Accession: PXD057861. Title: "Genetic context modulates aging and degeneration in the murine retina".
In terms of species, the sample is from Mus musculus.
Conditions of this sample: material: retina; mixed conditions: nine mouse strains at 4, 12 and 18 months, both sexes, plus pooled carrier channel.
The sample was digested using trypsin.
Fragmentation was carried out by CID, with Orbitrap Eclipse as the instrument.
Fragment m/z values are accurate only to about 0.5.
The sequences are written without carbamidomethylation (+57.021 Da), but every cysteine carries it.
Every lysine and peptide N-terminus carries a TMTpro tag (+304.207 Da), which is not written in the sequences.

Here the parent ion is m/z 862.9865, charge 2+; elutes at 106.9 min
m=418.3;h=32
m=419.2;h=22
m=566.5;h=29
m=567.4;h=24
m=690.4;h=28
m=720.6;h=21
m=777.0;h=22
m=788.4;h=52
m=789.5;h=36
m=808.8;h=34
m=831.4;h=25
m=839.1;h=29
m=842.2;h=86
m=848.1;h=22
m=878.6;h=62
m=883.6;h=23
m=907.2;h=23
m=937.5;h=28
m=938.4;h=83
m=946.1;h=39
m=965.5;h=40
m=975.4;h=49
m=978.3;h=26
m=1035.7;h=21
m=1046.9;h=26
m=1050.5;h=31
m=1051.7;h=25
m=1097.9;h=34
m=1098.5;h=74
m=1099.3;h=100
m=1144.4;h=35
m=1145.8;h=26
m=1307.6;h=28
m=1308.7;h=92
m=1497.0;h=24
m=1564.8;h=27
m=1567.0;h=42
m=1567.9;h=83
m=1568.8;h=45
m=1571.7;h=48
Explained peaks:
mz,ion
788.4,y7
1144.4,y11
1307.6,y12
418.3,b1
937.5,b6
1050.5,b7
1051.7,b7+i
Candidate: LYGLGELPQGFAR
Conf.: leaning, 65%
Next best: something else (doubtful, 35%)
Neutral mass: 1723.958 Da